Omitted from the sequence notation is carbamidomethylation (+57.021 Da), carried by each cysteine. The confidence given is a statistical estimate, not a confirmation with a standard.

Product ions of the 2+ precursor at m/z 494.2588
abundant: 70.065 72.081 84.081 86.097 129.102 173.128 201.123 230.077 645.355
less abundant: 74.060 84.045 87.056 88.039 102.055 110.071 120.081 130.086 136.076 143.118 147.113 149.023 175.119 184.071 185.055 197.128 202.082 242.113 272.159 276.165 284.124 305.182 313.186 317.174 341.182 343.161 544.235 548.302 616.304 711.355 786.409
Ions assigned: 147.113 -> y1+, 305.182 -> y3+, 548.302 -> y6+, 645.355 -> y7+, 230.077 -> b2+, 343.161 -> b3+, 129.102 -> y1-H2O+, 130.086 -> y1-NH3+, 201.123 -> y2-NH3+, 87.056 -> a1+, 202.082 -> a2+, 242.113 -> internal PSG, 341.182 -> internal PSGV, 70.065 -> imm. P, 72.081 -> imm. V, 84.081 -> imm. K-NH3, 86.097 -> imm. L/I, 88.039 -> imm. D
Match: NDLPSGVSAK - 99%
PTMs: none
Calculated monoisotopic mass: 986.5033 Da
Cleavages seen: 5 of 9
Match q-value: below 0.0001
Protein match: LIM zinc-binding domain-containing protein (A0A3Q0KKZ5)
Protein's organism: Schistosoma mansoni
Precursor neutral mass: 986.503 Da
Residues whose order the peaks leave open: N1-D2, S5-V7, S8-A9

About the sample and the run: Sampled organism(s): Schistosoma mansoni. Digestion of the proteins employed trypsin.